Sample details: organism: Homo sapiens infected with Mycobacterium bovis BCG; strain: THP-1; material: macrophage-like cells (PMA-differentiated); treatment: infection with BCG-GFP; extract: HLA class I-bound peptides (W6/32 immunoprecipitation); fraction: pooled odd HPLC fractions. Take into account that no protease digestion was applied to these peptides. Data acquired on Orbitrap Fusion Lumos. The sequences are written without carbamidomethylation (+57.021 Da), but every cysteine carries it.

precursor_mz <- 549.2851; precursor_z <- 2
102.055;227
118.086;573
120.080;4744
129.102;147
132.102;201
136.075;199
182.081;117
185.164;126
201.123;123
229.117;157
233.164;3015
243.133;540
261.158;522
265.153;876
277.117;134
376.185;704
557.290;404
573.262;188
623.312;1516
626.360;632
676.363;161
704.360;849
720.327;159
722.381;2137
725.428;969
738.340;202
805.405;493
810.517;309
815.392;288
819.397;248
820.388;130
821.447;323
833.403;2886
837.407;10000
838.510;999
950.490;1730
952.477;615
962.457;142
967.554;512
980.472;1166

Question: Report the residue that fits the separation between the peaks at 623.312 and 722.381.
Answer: The gap amounts to 99.069; the matching residue is valine (V) at residue mass 99.068.

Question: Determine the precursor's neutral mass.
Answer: The expression (m/z − 1.00728) × 2 evaluates to 1096.556 Da.

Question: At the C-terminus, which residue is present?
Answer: Valine, written V.

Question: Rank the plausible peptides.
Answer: FLDVSRDFV, probability 0.99

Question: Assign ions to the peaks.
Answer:
118.086 y1
120.080 immonium F
201.123 internal LD-CO
229.117 internal LD
233.164 a2
261.158 b2
265.153 y2
376.185 b3
623.312 y5
722.381 y6
819.397 y7-H2O
837.407 y7
950.490 y8
980.472 b8

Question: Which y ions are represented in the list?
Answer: y1, y2, y5, y6, y7 and y8.

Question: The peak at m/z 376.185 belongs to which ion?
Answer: The ion b3 accounts for m/z 376.185: the first 3 residues (FLD), charge 1+.

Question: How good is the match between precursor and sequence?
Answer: The mass error is +0.3 ppm, as the calculated m/z is 549.2849.

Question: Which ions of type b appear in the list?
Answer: b2, b3 and b8.